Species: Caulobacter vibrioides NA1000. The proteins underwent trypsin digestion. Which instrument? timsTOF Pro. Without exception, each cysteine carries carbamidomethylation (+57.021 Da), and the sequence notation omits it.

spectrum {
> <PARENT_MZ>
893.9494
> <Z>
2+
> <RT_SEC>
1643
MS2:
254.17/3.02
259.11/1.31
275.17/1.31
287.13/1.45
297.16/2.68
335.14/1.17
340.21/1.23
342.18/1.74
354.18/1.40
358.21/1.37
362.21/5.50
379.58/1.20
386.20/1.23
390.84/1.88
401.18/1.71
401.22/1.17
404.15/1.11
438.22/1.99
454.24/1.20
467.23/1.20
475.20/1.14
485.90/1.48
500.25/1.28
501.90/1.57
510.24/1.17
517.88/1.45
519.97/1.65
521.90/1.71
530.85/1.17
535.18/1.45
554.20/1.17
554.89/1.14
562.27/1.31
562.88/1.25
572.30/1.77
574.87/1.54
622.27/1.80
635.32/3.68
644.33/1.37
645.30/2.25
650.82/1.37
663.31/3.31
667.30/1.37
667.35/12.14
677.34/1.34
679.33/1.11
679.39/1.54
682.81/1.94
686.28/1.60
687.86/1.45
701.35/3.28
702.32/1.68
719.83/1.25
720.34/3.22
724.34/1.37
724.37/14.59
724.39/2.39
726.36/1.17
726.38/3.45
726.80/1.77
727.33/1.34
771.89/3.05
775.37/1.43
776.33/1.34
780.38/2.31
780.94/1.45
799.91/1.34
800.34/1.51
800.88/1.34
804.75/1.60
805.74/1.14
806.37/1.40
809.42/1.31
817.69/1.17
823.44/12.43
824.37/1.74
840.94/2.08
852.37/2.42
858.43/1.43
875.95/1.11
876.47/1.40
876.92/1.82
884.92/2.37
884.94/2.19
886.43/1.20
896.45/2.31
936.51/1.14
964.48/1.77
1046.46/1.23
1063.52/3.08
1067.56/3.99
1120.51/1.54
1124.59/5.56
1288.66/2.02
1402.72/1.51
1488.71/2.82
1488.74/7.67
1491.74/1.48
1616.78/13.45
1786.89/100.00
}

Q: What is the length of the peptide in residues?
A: It has 19 residues.

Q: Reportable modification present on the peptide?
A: None to report.

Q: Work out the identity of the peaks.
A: y2 at 275.17, internal ASQ at 287.13, y3 at 362.21, b5 at 386.20, internal GMLV at 401.22, b7 at 500.25, y12-H2O^2+ at 635.32, y12^2+ at 644.33, b8-H2O at 645.30, b8 at 663.31, y6 at 667.35, y14^2+ at 701.35, b9-H2O at 702.32, b9 at 720.34, y7 at 724.37, y16^2+ at 780.38, y17-H2O^2+ at 799.91, y8 at 823.44, y18^2+ at 858.43, precursor-H2O^2+ at 884.94, y9 at 936.51, b12 at 1063.52, y10 at 1067.56, y11 at 1124.59, y15 at 1488.74, y17 at 1616.78, precursor at 1786.89

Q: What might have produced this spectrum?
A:
#1 AVGASGGYGMLVGPHASQK, almost certain

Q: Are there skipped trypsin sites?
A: No site was missed.